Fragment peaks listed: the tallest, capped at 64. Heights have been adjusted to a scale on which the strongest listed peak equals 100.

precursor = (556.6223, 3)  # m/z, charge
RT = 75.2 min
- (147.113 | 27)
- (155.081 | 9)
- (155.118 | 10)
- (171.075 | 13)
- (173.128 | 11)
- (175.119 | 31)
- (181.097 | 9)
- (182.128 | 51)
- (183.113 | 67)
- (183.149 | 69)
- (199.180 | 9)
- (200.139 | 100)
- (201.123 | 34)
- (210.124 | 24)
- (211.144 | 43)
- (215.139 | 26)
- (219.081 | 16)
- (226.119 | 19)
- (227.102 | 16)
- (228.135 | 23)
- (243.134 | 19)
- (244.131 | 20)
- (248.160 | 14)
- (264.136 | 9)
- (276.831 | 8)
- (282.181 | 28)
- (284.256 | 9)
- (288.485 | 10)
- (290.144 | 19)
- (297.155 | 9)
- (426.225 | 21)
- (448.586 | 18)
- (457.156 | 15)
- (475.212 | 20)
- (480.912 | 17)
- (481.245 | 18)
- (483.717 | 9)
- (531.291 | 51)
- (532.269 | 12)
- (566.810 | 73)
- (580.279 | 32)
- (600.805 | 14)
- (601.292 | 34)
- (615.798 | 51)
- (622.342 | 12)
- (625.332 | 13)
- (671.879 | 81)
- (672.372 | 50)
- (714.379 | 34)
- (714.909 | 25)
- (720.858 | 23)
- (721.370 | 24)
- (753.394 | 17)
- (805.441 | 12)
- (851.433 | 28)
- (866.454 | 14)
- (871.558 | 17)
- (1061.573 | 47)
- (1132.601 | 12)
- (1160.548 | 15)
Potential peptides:
- QVPIAPLHLS[+79.9663]LEDR (secure, 99%)
Elemental formula: C71H119N20O24P | Theoretical neutral mass: 1666.8444 Da | Intensity explained: 61% | Cleavages seen: 8 of 13 | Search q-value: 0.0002 | Precursor neutral mass: 1666.845 Da | Stretches of unproven order: Q1-V2, P3-I4, P6-L7, H8-S10
Annotation: 175.12 is y1 | 183.15 is int PI-CO | 200.14 is a2 | 210.12 is b2-H2O | 211.14 is int PI | 215.14 is int LE-CO | 228.14 is b2 | 243.13 is int LE | 282.18 is int PIA | 290.14 is y2 | 426.23 is y7-H3PO4++ | 475.21 is y7++ | 480.91 is y12+++ | 481.25 is y12+++ isotope | 531.29 is y9-H3PO4++ | 532.27 is y4 | 566.81 is y10-H3PO4++ | 580.28 is y9++ | 601.29 is y5-H3PO4 | 615.80 is y10++ | 625.33 is b11++ | 671.88 is y12-H3PO4++ | 714.38 is y6-H3PO4 | 720.86 is y12++ | 851.43 is y7-H3PO4 | 1061.57 is y9-H3PO4 | 1132.60 is y10-H3PO4

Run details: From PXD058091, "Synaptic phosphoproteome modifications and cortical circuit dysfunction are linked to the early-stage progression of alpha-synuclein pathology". Sample from Mus musculus. Conditions of this sample: strain: C57; material: sensorimotor cortex homogenate; treatment: alpha-synuclein preformed fibrils; time: 3 months post-injection; extract: phosphopeptide enrichment (PolyMAC). Cleaved with trypsin. Run on Orbitrap Fusion Lumos, fragmented with HCD.